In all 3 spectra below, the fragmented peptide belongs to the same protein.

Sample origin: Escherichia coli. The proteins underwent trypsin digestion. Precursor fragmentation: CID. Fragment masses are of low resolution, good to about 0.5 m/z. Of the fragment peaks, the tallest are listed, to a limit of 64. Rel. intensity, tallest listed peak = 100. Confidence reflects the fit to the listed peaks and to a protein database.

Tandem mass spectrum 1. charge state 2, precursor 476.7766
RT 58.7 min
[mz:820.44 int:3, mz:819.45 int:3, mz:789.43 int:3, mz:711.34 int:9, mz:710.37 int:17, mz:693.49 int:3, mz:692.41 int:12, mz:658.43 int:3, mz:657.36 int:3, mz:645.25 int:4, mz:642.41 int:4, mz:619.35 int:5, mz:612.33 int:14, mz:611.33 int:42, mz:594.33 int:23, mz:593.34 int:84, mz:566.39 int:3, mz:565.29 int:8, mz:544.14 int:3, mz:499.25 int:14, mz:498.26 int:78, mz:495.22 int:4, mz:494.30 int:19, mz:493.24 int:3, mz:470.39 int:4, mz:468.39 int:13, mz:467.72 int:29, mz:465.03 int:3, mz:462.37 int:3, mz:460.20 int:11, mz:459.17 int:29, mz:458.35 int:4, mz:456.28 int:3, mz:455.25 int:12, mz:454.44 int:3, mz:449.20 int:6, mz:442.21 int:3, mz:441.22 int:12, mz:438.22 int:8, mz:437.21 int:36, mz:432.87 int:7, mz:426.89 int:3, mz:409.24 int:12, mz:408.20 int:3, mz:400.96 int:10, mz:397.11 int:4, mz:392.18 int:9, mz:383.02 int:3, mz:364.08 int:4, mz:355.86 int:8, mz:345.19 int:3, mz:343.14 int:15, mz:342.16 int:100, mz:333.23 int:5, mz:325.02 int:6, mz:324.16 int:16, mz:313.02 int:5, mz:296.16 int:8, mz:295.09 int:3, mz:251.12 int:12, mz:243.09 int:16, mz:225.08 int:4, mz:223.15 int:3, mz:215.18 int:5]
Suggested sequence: ELVLGVVSH
ID confidence: firm
Peak identities:
ion	m/z
a2+	215.18
y2+ or b2+	243.09
b3-H2O+ or y3-H2O+	324.16
y3+ or b3+	342.16
y7++	355.86
b4-H2O+	437.21
b4-H2O+ 13C	438.22
y4+	441.22
y4+ 13C	442.21
b4+	455.25
b4+ 13C	456.28
precursor-H2O++	467.72
b5-H2O+	494.30
b5-H2O+ 13C	495.22
y5+	498.26
y5+ 13C	499.25
b6-H2O+	593.34
b6-H2O+ 13C	594.33
y6+	611.33
y6+ 13C	612.33
b7-H2O+ or y7-H2O+	692.41
y7+ or b7+	710.37

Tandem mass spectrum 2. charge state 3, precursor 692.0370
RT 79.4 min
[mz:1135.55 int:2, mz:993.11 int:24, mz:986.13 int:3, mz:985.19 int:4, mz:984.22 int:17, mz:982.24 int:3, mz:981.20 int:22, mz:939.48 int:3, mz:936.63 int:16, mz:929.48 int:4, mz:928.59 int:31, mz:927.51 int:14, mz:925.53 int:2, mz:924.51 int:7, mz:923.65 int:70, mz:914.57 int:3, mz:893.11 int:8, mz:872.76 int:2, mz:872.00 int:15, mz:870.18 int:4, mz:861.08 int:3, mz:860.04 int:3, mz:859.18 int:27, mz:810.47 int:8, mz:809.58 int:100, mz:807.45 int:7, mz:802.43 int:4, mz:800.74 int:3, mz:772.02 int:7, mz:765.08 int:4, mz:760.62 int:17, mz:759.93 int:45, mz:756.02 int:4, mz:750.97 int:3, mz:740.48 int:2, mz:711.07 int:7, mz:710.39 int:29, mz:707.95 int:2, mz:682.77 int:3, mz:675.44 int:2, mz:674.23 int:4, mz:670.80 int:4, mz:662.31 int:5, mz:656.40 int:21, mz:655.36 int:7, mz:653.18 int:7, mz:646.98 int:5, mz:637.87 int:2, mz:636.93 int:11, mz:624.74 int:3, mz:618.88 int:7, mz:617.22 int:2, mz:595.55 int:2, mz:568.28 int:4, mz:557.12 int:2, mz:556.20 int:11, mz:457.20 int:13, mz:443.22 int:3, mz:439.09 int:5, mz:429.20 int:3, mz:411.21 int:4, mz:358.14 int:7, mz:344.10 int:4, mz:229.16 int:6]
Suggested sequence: IDEVVVFHPLGEQHIASIA
ID confidence: firm
Peak identities:
ion	m/z
b2+	229.16
b3+	358.14
b4+	457.20
b5+	556.20
b5+ 13C	557.12
y11++	568.28
y12++	636.93
b6+	655.36
y13++	710.39
y14++	759.93
b7+	802.43
y15++	809.58
y16++	859.18
b16++	893.11
y17++	923.65
b17-H2O++	927.51
b17++	936.63
b8+	939.48
y18++	981.20
b18-H2O++	984.22
b18++	993.11
y11+	1135.55

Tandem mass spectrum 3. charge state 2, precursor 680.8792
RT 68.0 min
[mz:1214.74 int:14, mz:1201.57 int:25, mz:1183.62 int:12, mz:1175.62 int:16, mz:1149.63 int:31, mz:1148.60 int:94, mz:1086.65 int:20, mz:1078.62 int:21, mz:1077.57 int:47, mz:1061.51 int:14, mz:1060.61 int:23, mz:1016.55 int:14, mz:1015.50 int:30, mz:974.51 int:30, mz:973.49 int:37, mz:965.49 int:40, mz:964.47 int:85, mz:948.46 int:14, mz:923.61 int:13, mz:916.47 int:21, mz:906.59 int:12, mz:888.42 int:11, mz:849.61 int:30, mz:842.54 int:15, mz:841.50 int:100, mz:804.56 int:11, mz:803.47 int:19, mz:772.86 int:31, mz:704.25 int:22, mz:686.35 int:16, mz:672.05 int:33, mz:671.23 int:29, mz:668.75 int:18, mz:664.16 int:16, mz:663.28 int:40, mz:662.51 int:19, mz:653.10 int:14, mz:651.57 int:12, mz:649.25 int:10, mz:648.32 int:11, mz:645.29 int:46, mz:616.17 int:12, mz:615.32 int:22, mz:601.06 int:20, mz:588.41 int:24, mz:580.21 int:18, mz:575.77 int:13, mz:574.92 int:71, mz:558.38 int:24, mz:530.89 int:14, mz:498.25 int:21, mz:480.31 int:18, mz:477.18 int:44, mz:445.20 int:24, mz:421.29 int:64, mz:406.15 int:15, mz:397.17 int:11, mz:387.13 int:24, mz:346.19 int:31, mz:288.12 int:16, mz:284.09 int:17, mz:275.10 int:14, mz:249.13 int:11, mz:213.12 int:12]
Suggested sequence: VLALDM(diox)GALVAGAK
ID confidence: good
Peak identities:
ion	m/z
b2+	213.12
y3+	275.10
b3+	284.09
y4+	346.19
b4+	397.17
y5+	445.20
y6+	558.38
y12++	574.92
precursor-H2O++	672.05
y8+	686.35
b8+	803.47
b8+ 13C	804.56
b9+	916.47
y10+	964.47
y10+ 13C	965.49
b10+	1015.50
b10+ 13C	1016.55
y11+	1077.57
y11+ 13C	1078.62
b11+	1086.65
y12+	1148.60
y12+ 13C	1149.63
b13+	1214.74

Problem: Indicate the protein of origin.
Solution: Chaperone protein ClpB (clpB, P63285).

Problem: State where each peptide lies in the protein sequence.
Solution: VLALDMGALVAGAK (237-250), ELVLGVVSH (739-747), IDEVVVFHPLGEQHIASIA (757-775).

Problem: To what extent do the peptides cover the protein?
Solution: Covered: 42 of 857 residues = 5%.